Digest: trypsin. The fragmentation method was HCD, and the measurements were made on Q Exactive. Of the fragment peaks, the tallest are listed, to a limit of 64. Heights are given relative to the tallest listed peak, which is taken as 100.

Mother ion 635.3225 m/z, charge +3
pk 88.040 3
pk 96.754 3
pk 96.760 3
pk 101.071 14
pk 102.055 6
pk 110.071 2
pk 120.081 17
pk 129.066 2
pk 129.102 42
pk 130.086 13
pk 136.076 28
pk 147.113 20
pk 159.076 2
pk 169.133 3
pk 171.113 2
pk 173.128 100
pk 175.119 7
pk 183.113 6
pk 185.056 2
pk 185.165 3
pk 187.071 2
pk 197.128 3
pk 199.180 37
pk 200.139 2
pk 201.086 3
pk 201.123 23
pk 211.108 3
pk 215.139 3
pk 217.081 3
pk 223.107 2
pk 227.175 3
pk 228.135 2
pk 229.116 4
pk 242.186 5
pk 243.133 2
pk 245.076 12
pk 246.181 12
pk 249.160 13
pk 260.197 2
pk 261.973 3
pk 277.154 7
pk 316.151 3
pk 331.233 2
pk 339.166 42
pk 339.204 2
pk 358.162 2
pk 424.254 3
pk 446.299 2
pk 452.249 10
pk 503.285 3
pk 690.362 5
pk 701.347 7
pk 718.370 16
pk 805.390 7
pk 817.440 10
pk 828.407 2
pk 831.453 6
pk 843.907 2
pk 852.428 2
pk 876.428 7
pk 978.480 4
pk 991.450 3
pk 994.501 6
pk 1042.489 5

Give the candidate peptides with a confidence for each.
SLDEIKNLDADDESLVK
Reliability: confident, 99%

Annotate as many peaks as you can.
imm(D) at 88.040, imm(E) at 102.055, y1-H2O at 129.102, y1-NH3 at 130.086, y1 at 147.113, a2 at 173.128, b2-H2O at 183.113, b2 at 201.123, y4-NH3²⁺ at 215.139, y2 at 246.181, b3 at 316.151, int LDE at 358.162, y4 at 446.299, y6 at 690.362, y7 at 805.390, y15-NH3²⁺ at 843.907, y15²⁺ at 852.428, y8 at 876.428, y9 at 991.450

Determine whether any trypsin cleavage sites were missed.
1; cleavage was missed after K6.